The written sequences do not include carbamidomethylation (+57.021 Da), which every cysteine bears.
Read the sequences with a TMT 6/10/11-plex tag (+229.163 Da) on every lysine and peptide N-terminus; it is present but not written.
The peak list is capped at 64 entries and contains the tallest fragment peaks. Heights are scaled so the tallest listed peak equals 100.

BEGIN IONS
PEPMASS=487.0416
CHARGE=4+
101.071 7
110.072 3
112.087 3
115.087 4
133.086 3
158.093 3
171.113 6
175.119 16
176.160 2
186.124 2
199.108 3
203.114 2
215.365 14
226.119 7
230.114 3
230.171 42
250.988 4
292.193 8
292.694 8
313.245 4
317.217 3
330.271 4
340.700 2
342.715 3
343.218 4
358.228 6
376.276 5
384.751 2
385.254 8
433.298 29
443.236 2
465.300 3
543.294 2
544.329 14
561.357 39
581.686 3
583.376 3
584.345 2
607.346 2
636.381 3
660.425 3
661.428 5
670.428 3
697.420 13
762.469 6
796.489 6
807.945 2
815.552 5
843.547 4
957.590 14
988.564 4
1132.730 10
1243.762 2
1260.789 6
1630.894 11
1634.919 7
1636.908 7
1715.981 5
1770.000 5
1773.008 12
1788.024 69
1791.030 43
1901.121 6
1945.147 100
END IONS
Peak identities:
| m/z | ion |
|---|---|
| 1945.147 | precursor |
| 230.171 | cleaved tag |
| 175.119 | y1 |
| 957.590 | b4 |
| 101.071 | imm. Q |
| 762.469 | y4 |
| 358.228 | b1 |
| 815.552 | a3 |
| 843.547 | b3 |
| 988.564 | y6 |
| 158.093 | y1-NH3 |
| 317.217 | y3²⁺ |
| 112.087 | imm. R-NH3 |
| 543.294 | y7-NH3²⁺ |
Top hit: QQKNPEEKTR
Probability correct: 0.90
PTMs: only the fixed ones
Chemical formula: C75[13C]12H148N21[15N]3O25
Monoisotopic mass: 1944.1361 Da
Mass error: +0.6 ppm
Share of listed intensity explained: 34%
Protein: Zinc finger protein with KRAB and SCAN domains 1 (ZKSCAN1, P17029)
Species: Homo sapiens
Observed mass: 1944.137 Da
Order taken from the database: Q2-K3, P5-E6, K8-T9

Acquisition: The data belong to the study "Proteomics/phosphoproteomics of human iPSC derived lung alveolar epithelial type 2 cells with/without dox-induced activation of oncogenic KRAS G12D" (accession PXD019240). Taxonomy: Homo sapiens. The sample: strain: iPSC line with NKX2-1 GFP and SFTPC tdTomato reporters; material: iPSC-derived alveolar epithelial type 2 cells; genotype: doxycycline-inducible KRAS G12D in AAVS1; extract: whole proteome; tmt mix: doxycycline vs vehicle. The protease used was trypsin. Spectrometer: Q Exactive HF-X. These are deconvoluted peaks, so an ion of higher charge, the precursor included, can appear at its 1+ m/z.